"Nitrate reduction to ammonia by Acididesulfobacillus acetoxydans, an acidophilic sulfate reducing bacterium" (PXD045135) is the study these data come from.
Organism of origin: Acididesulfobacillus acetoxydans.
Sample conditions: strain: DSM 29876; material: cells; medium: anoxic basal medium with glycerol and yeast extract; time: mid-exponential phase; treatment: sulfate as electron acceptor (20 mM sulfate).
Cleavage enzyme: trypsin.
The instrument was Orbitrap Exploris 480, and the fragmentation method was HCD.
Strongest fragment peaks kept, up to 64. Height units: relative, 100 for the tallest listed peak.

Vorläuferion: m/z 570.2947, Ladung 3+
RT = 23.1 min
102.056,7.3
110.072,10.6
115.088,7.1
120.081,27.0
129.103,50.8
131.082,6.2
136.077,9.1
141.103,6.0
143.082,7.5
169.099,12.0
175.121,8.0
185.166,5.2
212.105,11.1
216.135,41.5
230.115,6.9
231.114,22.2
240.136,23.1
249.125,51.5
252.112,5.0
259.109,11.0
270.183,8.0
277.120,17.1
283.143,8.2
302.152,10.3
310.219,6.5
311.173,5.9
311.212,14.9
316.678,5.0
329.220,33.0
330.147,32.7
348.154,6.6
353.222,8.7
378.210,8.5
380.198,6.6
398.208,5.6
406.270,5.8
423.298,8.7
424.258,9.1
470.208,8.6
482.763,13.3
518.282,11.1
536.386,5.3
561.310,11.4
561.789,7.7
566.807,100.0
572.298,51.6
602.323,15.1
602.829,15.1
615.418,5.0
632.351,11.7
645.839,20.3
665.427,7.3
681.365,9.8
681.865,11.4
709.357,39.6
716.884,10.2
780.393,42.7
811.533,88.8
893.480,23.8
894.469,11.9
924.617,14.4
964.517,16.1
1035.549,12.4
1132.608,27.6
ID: EFAASAPAAIAHPNWR, probability 99%
Elemental formula: C78H113N23O21
Monoisotopic mass: 1707.8481 Da
Precursor error: +8.3 ppm
Backbone bonds with an ion: 12 of 15
Protein's organism: Acididesulfobacillus acetoxydans
Observed mass: 1707.862 Da
Residues whose order the peaks leave open: E1-F2, P13-W15
Matched peaks: 102.056 is a1 | 110.072 is H immonium | 115.088 is AA-28 internal | 120.081 is F immonium | 141.103 is AP-28 internal | 143.082 is AA internal | 169.099 is AP internal | 175.121 is y1 | 212.105 is PN internal | 230.115 is AAS internal | 240.136 is APA internal | 249.125 is a2 | 259.109 is b2-18 | 277.120 is b2 | 311.173 is APAA internal | 330.147 is b3-18 | 348.154 is b3 | 353.222 is PAAI internal | 424.258 is PAAIA internal | 482.763 is y8^2 | 518.282 is y9^2 | 566.807 is y10^2 | 572.298 is y4 | 602.323 is y11^2 | 602.829 is y11^2 iso1 | 645.839 is y12^2 | 681.365 is y13^2 | 681.865 is y13^2 iso1 | 709.357 is y5 | 716.884 is y14^2 | 780.393 is y6 | 893.480 is y7 | 964.517 is y8 | 1035.549 is y9 | 1132.608 is y10